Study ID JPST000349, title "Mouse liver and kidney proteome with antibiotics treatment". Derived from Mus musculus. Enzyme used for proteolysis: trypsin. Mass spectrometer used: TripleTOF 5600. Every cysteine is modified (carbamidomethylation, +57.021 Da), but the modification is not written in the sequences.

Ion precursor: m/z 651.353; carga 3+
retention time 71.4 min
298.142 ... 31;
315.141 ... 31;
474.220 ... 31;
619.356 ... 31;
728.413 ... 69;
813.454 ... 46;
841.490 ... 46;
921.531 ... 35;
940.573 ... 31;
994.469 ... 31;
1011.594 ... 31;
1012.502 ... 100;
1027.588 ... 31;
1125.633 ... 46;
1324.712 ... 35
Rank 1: LQSGELSPEAVLFTYLGK (confidence 90%)
PTMs: none
Elemental formula: C90H142N20O28
Share of listed intensity explained: 60%
Bond coverage: 6 of 17
Organism: Mus musculus
Precursor neutral mass: 1951.037 Da
Residues whose order the peaks leave open: L1-L6, P8-E9, F13-K18
Ion assignments:
ion	m/z
internal PEA	298.142
y11++	619.356
y6	728.413
y7	841.490
y8	940.573
y9	1011.594
b10	1012.502
y12	1324.712